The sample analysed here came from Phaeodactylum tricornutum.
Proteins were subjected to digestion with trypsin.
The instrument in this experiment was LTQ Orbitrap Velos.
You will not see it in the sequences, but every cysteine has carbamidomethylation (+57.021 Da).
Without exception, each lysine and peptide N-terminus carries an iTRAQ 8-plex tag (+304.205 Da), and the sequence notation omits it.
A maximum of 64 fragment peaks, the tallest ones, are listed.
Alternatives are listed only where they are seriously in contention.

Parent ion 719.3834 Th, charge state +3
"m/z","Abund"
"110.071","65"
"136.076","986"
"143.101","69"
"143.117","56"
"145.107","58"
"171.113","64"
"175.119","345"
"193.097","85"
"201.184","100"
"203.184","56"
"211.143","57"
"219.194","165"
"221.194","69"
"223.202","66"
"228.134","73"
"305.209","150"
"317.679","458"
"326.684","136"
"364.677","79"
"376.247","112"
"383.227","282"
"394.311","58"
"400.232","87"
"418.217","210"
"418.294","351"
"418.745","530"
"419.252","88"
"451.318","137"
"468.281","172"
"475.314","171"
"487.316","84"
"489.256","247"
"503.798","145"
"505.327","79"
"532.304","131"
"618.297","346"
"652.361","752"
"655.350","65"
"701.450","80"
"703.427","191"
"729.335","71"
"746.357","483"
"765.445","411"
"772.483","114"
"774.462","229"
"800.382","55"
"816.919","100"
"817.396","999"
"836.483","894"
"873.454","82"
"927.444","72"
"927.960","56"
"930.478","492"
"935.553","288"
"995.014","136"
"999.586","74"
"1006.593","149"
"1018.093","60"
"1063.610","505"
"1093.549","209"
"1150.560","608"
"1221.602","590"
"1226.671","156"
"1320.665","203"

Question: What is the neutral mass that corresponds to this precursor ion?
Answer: 2155.128 Da, obtained as 3 × (m/z − 1.00728).

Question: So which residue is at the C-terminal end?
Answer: The residue is arginine (R).

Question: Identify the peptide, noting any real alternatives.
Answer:
1. ISM(+15.99)LAVAGYLAQEAGWR 99%

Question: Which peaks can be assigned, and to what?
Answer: 136.076 immonium Y; 143.117 AV-CO internal; 171.113 AV internal; 175.119 y1+; 228.134 VAG internal; 364.677 y6-H2O++; 418.217 y3+; 418.294 b1+; 487.316 b2-H2O+; 489.256 y4+; 505.327 b2+; 618.297 y5+; 652.361 b3+; 701.450 b4-CH4SO+; 729.335 y6-NH3+; 746.357 y6+; 765.445 b4+; 772.483 b5-CH4SO+; 817.396 y7+; 836.483 b5+; 930.478 y8+; 935.553 b6+; 1006.593 b7+; 1063.610 b8+; 1093.549 y9+; 1150.560 y10+; 1221.602 y11+; 1226.671 b9+; 1320.665 y12+

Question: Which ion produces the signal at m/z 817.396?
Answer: The annotation at m/z 817.396 is y7+, which stands for the last 7 residues (AQEAGWR), charge 1+.

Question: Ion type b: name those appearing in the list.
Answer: b1, b2, b3, b4, b5, b6, b7, b8 and b9.

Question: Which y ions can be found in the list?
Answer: y1, y3, y4, y5, y6, y7, y8, y9, y10, y11 and y12.

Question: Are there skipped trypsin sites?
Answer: Missed cleavages: none.